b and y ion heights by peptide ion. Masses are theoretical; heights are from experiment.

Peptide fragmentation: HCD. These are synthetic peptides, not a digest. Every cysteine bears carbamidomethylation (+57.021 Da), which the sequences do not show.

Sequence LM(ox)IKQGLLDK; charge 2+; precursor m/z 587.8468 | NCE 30
262.140 1.00 (y2)
147.113 0.73 (y1)
1028.581 0.64 (b9)
800.470 0.51 (b7)
913.554 0.47 (b8)
545.329 0.41 (y5)
375.224 0.38 (y3)
673.388 0.35 (y6)
687.386 0.31 (b6)
801.483 0.19 (y7)
630.364 0.13 (b5)
914.567 0.13 (y8)
502.306 0.12 (b4)
261.127 0.08 (b2)
488.308 0.08 (y4)
344.197 0.04 (b6(2+))
457.281 0.04 (b8(2+))
514.794 0.04 (b9(2+))
531.305 0.04 (y9(2+))

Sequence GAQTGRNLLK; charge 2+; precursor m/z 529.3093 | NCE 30
911.506 1.00 (b9)
798.422 0.83 (b8)
147.113 0.82 (y1)
801.494 0.62 (y7)
465.280 0.48 (y8(2+))
700.446 0.33 (y6)
260.197 0.29 (y2)
399.714 0.27 (b8(2+))
129.066 0.21 (b2)
685.338 0.21 (b7)
929.553 0.21 (y8)
257.124 0.18 (b3)
500.799 0.17 (y9(2+))
401.251 0.07 (y7(2+))
358.172 0.06 (b4)
343.172 0.05 (b7(2+))
373.281 0.04 (y3)
487.324 0.03 (y4)
643.425 0.02 (y5)

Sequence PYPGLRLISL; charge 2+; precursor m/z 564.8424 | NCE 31
868.561 1.00 (y8)
434.784 0.22 (y8(2+))
261.123 0.12 (b2)
771.509 0.07 (y7)
1031.625 0.05 (y9)
219.134 0.04 (y2)
132.102 0.03 (y1)
516.316 0.02 (y9(2+))

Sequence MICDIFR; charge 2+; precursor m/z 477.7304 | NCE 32
710.329 1.00 (y5)
435.271 0.20 (y3)
823.413 0.20 (y6)
550.298 0.16 (y4)
175.119 0.08 (y1)
245.132 0.07 (b2)
322.187 0.06 (y2)
355.668 0.04 (y5(2+))
412.210 0.02 (y6(2+))

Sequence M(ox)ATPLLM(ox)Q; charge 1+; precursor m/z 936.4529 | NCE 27
617.333 1.00 (y5)
643.348 0.16 (b6)
219.080 0.15 (b2)
530.264 0.14 (b5)
718.380 0.14 (y6)
320.127 0.13 (b3)
407.196 0.11 (y3)
790.384 0.11 (b7)
294.112 0.09 (y2)
417.180 0.02 (b4)

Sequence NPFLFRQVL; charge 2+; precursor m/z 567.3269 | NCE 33
775.482 1.00 (y6)
662.398 0.83 (y5)
922.551 0.59 (y7)
359.171 0.19 (b3)
515.330 0.15 (y4)
212.103 0.14 (b2)
510.305 0.12 (y8(2+))
132.102 0.11 (y1)
903.484 0.07 (b7)
1019.604 0.06 (y8)
452.245 0.04 (b7(2+))
231.170 0.03 (y2)
472.255 0.02 (b4)
501.780 0.02 (b8(2+))
1002.552 0.02 (b8)

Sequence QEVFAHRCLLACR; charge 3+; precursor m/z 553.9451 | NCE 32
652.329 1.00 (y10(2+))
578.795 0.79 (y9(2+))
701.863 0.78 (y11(2+))
543.276 0.50 (y8(2+))
175.119 0.23 (y1)
474.747 0.22 (y7(2+))
766.385 0.21 (y12(2+))
406.187 0.12 (y3)
258.108 0.11 (b2)
519.271 0.11 (y4)
792.385 0.11 (y6)
357.177 0.04 (b3)
571.282 0.04 (b9(2+))
632.355 0.03 (y5)
743.358 0.03 (b12(2+))
335.150 0.02 (y2)

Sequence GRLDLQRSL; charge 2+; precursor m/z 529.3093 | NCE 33
442.241 1.00 (b4)
616.378 1.00 (y5)
731.405 0.67 (y6)
844.489 0.67 (y7)
420.246 0.50 (b7(2+))
503.294 0.33 (y4)
555.325 0.33 (b5)
683.383 0.33 (b6)
214.130 0.17 (b2)
219.134 0.17 (y2)
463.762 0.17 (b8(2+))

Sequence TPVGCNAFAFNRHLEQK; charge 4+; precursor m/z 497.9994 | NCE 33
571.807 1.00 (y9(2+))
645.341 0.60 (y10(2+))
536.288 0.43 (y8(2+))
629.271 0.37 (b6)
147.113 0.30 (y1)
700.308 0.20 (b7)
654.357 0.19 (y5)
199.108 0.15 (b2)
680.860 0.14 (y11(2+))
275.171 0.13 (y2)
298.176 0.11 (b3)
404.214 0.11 (y3)
846.407 0.10 (y14(2+))
515.228 0.09 (b5)
355.198 0.08 (b4)
462.754 0.08 (y7(2+))
517.298 0.07 (y4)
737.881 0.07 (y12(2+))
381.540 0.06 (y9(3+))
430.563 0.06 (y10(3+))
924.501 0.05 (y7)
1142.607 0.04 (y9)
817.896 0.03 (y13(2+))
1071.569 0.03 (y8)